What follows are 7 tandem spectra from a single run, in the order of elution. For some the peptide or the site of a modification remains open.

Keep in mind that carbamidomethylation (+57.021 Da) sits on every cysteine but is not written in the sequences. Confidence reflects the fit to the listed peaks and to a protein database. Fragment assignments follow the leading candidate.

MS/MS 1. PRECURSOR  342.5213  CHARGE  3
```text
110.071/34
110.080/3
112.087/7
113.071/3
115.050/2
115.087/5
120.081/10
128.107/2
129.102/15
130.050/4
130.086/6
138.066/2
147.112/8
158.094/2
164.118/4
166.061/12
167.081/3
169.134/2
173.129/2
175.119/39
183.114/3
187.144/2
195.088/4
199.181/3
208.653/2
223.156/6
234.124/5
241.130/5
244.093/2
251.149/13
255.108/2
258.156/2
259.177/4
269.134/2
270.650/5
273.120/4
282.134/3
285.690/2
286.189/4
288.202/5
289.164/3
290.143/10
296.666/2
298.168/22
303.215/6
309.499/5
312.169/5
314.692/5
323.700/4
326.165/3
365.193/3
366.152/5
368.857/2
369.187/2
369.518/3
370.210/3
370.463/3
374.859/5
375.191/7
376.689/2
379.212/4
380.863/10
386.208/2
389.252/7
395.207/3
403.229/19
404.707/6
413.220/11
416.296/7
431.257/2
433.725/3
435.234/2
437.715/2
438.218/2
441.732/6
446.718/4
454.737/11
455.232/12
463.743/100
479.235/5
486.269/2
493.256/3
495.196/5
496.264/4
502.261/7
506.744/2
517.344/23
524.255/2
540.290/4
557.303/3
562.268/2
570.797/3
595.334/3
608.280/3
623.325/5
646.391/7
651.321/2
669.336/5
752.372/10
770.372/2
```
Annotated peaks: y1 at 175.119 | y2 at 290.143 | y3 at 403.229 | y4 at 540.290 | y4^2+ at 270.650 | y5 at 669.336 | y6^2+ at 413.220 | y7^2+ at 463.743 | y7^3+ at 309.499 | b4 at 486.269 | b5 at 623.325 | b5^2+ at 312.169 | y1-17 at 158.094 | y2-17 at 273.120 | y3-17 at 386.208 | y5-18 at 651.321 | y5-18^2+ at 326.165 | y6-17^2+ at 404.707 | y7-18^2+ at 454.737 | y7-17^2+ at 455.232 | b2-18 at 183.114 | a2 at 173.129 | a5 at 595.334 | HL-28 internal at 223.156 | HL internal at 251.149 | TR internal at 258.156 | TREH internal at 524.255 | immonium H at 110.071 | immonium R-17 at 112.087
Likeliest peptide: VTREHLDR
Confidence: confident, 99%
Other candidates: nothing close
Precursor mass error: +0.7 ppm
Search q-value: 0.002

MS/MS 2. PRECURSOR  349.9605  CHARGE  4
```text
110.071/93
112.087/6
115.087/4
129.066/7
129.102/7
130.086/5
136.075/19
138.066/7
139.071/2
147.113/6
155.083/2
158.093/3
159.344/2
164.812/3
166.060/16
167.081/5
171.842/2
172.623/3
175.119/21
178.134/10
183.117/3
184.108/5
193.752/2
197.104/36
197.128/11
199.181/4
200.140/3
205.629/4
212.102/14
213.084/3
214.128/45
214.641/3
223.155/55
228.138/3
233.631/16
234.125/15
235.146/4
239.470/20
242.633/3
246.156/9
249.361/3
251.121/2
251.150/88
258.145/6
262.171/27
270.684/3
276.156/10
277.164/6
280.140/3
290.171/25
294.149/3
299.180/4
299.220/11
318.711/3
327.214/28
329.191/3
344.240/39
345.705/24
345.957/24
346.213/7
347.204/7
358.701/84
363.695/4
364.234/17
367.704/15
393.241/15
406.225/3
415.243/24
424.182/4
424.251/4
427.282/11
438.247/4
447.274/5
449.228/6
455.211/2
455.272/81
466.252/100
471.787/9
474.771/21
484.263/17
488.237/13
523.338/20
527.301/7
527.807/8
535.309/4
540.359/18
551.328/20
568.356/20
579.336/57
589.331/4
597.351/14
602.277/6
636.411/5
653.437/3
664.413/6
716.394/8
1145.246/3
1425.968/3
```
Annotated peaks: no assignments
Likeliest peptide: unassigned

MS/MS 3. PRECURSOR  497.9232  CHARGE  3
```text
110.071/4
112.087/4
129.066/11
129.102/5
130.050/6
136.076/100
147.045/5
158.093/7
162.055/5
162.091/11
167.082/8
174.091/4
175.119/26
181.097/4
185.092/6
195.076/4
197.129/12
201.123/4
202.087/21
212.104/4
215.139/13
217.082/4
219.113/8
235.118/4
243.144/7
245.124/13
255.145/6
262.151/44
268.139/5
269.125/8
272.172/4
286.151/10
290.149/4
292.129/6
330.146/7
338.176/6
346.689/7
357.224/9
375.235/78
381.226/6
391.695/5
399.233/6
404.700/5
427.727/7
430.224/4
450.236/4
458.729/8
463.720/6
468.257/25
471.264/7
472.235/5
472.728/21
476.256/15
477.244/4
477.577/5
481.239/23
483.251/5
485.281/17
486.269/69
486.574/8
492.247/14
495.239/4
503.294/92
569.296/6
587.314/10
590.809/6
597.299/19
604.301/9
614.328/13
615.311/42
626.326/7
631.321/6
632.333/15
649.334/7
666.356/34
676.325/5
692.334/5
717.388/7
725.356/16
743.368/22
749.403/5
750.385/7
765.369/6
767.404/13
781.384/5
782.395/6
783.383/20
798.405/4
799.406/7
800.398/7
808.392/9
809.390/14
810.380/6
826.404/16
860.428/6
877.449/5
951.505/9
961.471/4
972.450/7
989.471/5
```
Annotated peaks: no assignments
Likeliest peptide: no reliable match

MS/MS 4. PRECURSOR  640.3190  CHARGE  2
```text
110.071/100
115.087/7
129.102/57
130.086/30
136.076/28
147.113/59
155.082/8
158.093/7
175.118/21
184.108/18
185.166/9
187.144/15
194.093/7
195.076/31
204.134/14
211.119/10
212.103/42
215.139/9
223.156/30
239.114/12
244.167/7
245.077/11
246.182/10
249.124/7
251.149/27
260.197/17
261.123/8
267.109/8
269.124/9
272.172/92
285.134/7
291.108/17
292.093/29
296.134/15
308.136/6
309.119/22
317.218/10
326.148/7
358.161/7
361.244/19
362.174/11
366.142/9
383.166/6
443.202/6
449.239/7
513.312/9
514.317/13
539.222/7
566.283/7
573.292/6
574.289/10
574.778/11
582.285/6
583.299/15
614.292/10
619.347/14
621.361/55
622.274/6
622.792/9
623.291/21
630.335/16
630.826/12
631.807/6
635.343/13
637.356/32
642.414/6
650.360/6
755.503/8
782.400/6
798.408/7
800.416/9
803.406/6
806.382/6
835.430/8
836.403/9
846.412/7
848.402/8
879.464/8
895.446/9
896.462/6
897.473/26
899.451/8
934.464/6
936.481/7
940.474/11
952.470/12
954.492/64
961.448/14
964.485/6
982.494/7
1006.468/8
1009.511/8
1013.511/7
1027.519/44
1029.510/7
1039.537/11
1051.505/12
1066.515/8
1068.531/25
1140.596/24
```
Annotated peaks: y1 at 147.113 | y2 at 260.197 | y3 at 361.244 | y5 at 637.356 | y6 at 800.416 | y7 at 897.473 | y7^2+ at 449.239 | y8 at 954.492 | y9 at 1068.531 | y10^2+ at 583.299 | b2 at 212.103 | b3 at 326.148 | b4 at 383.166 | y1-18 at 129.102 | y1-17 at 130.086 | y5-18 at 619.347 | y6-18 at 782.400 | y7-18 at 879.464 | y8-18 at 936.481 | y9-17 at 1051.505 | y10-18^2+ at 574.289 | y10-17^2+ at 574.778 | b2-18 at 194.093 | b2-17 at 195.076 | b3-18 at 308.136 | b3-17 at 309.119 | b4-17 at 366.142 | a2 at 184.108 | precursor-17^2+ at 631.807 | PNG internal at 269.124 | immonium Y at 136.076
Likeliest peptide: NPNGPYP[Oxidation]YTLK
Confidence: likely, 65%
Other candidates: NPNGP[Oxidation]YPYTLK (unlikely, 10%)

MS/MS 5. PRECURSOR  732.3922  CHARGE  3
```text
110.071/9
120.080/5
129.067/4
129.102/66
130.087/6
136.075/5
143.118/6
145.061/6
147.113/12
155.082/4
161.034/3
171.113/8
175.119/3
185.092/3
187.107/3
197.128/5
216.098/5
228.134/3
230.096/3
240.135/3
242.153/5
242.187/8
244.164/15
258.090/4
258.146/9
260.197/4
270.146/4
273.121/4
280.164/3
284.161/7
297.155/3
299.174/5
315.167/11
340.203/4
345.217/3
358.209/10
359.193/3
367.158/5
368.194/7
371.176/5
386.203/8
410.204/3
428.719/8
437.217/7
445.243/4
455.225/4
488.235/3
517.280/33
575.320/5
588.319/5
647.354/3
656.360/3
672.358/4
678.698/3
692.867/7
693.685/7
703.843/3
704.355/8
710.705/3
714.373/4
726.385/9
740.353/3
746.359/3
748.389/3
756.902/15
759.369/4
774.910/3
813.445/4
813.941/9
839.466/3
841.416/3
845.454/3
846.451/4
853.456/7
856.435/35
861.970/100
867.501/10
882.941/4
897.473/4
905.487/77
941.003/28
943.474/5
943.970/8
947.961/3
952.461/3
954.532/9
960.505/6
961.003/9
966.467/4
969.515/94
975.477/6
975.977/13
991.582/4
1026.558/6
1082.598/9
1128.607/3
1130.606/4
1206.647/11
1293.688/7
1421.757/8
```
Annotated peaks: y1 at 147.113 | y2 at 260.197 | y4 at 517.280 | y5 at 588.319 | y8 at 856.435 | y8^2+ at 428.719 | y13^2+ at 692.867 | y14^2+ at 756.902 | y15^2+ at 813.445 | y16^2+ at 861.970 | y17^2+ at 905.487 | y18^2+ at 941.003 | b2 at 145.061 | b3 at 258.146 | b4 at 315.167 | b5 at 386.203 | y1-18 at 129.102 | y1-17 at 130.087 | y2-18 at 242.187 | y14-17^2+ at 748.389 | y16-17^2+ at 853.456 | y19-18^2+ at 960.505 | y19-17^2+ at 961.003 | b3-18 at 240.135 | b4-18 at 297.155 | b5-18 at 368.194 | b6-18 at 455.225 | a5 at 358.209 | precursor-18^3+ at 726.385 | GA internal at 129.067 | GL-28 internal at 143.118 | PG internal at 155.082 | GL internal at 171.113 | SP internal at 185.092 | QS internal at 216.098 | GLG internal at 228.134 | PC-28 internal at 230.096 | PC internal at 258.090 | GLGA internal at 299.174 | PCL internal at 371.176 | PGNAP internal at 437.217
Likeliest peptide: SGLGASPLQSAR[Methyl]SLPGNAPCLK
Confidence: likely, 80%
Other candidates: nothing close

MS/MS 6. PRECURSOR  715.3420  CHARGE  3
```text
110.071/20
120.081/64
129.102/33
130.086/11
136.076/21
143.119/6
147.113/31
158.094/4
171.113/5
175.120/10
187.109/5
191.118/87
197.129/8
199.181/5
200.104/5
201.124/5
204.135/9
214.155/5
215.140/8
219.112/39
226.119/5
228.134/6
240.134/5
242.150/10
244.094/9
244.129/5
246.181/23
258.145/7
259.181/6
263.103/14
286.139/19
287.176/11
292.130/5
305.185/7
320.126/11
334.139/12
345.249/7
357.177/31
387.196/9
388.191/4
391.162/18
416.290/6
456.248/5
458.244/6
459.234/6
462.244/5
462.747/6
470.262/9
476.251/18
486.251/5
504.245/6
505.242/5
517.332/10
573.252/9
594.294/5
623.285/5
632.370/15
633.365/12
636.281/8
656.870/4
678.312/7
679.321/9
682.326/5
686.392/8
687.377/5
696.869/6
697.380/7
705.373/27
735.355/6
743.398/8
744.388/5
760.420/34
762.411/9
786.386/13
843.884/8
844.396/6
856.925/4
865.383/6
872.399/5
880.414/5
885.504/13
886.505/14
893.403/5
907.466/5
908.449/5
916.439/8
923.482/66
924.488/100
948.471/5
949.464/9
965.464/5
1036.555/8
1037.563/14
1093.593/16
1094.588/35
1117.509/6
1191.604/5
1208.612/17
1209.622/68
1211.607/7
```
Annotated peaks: y1 at 175.120 | y5 at 505.242 | y6 at 636.281 | y7 at 735.355 | y8 at 872.399 | y11 at 1117.509 | y15^2+ at 786.386 | y16^2+ at 843.884 | y18^2+ at 965.464 | b5 at 573.252 | y1-17 at 158.094 | a2 at 187.109 | immonium H at 110.071
Likeliest peptide: S[Formyl]VDKDPMLLSGTHVMEGSGR
Confidence: unlikely, 25%
Other candidates: [Formyl]-SVDKDPMLLSGTHVMEGSGR (unlikely, 10%)

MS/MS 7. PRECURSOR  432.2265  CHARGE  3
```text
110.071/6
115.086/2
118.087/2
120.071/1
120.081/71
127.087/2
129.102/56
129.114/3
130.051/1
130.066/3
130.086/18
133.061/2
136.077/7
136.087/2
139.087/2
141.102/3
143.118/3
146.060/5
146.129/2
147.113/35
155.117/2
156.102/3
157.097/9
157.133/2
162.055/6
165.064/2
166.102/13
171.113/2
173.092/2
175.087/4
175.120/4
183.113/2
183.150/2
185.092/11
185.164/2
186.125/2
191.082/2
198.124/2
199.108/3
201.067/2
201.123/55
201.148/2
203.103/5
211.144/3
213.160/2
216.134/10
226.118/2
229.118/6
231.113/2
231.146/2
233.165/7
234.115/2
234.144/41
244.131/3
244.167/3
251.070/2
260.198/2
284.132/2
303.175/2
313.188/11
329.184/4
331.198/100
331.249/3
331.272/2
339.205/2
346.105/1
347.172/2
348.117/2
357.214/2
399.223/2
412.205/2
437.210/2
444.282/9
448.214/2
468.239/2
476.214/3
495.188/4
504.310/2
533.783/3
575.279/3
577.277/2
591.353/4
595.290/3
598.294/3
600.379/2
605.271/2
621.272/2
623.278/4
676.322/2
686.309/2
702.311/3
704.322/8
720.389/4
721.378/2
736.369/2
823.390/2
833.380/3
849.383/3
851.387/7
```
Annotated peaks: y1 at 147.113 | y2 at 234.144 | y3 at 331.198 | y3^2+ at 166.102 | y4 at 444.282 | y5 at 591.353 | y6 at 720.389 | y8^2+ at 533.783 | b2 at 229.118 | b3 at 357.214 | b4 at 575.279 | b5 at 704.322 | b6 at 851.387 | y1-18 at 129.102 | y1-17 at 130.086 | y2-18 at 216.134 | y3-18 at 313.188 | y3-18^2+ at 157.097 | b3-18 at 339.205 | b5-18 at 686.309 | b6-18 at 833.380 | a2 at 201.123 | IP-28 internal at 183.150 | PS internal at 185.092 | IP internal at 211.144 | KW[Dioxidation] internal at 347.172 | W[Dioxidation]E internal at 348.117 | KW[Dioxidation]E internal at 476.214 | W[Dioxidation]EF internal at 495.188 | KW[Dioxidation]EF internal at 623.278 | immonium F at 120.081
Likeliest peptide: DIKW[Dioxidation]EFIPSK
Confidence: probable, 90%
Other candidates: nothing close
Precursor mass error: -2.2 ppm
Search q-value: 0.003
Species: Mus musculus

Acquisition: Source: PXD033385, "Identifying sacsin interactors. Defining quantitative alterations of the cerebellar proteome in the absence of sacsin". Species listed for the study: Homo sapiens and Mus musculus. Sample details: strain: C57BL/6; material: cerebellum; genotype: wild type; extract: whole tissue lysate (8 M urea); method: Orbitrap Exploris 480. The protein sample was treated with trypsin for digestion. The fragments were produced by HCD.